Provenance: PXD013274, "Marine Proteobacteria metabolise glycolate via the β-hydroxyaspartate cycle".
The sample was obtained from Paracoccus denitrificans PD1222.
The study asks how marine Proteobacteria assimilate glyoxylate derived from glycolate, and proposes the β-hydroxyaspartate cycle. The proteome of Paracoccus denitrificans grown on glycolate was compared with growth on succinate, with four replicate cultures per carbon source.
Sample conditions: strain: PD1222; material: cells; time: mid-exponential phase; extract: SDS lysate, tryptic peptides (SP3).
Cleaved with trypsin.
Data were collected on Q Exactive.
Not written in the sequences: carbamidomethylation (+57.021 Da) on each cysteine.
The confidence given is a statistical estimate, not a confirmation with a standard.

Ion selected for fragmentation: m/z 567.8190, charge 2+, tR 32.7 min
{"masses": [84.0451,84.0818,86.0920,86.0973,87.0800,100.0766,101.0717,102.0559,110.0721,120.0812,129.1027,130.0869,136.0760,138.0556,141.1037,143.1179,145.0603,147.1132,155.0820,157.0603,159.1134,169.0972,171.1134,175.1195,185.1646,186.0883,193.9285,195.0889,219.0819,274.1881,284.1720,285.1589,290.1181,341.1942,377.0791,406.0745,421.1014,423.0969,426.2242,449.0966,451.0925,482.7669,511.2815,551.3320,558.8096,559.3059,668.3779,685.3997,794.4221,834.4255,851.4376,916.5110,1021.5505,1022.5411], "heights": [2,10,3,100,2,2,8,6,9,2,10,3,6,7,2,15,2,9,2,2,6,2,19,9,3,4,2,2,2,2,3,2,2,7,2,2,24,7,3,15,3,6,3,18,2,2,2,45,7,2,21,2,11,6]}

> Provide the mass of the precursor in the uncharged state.
With 1.00728 as the proton mass, (m/z − 1.00728) × 2 = 1133.623 Da.

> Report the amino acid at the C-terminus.
Lysine, written K.

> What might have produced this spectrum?
IGLGNEPLGHK
Estimated probability: 99%

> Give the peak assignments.
immonium L/I	86.10
y8	851.44
b2	171.11
y5	551.33
a2	143.12
y10	1021.55
immonium K-NH3	84.08
y1-H2O	129.10
y1	147.11
immonium H	110.07
y7	794.42
y3	341.19
y9^2	482.77
immonium E	102.06
y1-NH3	130.09
y10^2	511.28
y8^2	426.22
y2	284.17
internal-LGN	285.16
immonium E-H2O	84.05
prec-NH3^2	559.31
prec-H2O^2	558.81
internal-GH	195.09

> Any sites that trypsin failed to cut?
No site was missed.

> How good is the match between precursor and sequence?
From the calculated m/z, 567.8169, an error of +3.6 ppm follows.

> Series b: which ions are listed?
b2.